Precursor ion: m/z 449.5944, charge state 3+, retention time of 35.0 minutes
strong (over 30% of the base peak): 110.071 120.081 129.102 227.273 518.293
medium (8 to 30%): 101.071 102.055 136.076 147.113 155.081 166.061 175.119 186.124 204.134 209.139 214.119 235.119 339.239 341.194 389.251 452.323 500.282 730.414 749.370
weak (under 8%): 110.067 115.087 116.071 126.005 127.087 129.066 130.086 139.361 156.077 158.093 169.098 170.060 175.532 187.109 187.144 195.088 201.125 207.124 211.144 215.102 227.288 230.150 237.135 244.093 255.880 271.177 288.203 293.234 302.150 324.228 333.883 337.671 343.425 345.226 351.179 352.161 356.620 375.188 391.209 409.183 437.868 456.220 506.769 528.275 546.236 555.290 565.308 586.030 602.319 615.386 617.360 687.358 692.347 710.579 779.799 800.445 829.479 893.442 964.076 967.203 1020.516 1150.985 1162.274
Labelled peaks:
- y1 +R, 175.119
- y2 +L, 288.203
- y3 +T, 389.251
- y4 +E, 518.293
- y5 +V, 617.360
- b3 +KPI, 339.239
- b4 +I, 452.323
- b5 +Y, 615.386
- b6 +D, 730.414
- b7 +V, 829.479
- y1-NH3, 158.093
- y2-NH3, 271.177
- y3-H2O^2, 186.124
- y4-H2O, 500.282
- int PII, 324.228
- int PIIYD, 602.319
- imm E, 102.055
- imm Y, 136.076
Possible identities:
1) KPIIYDVETLR: very high
PTMs: none | Molecular formula: C62H103N15O18 | Calculated monoisotopic mass: 1345.7606 Da | Mass error: +0.6 ppm | Intensity explained: 27% | Cleavages seen: 8 of 10 | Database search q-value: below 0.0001 | Precursor neutral mass: 1345.761 Da

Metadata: Digestion was done with trypsin. Ions fragmented via HCD.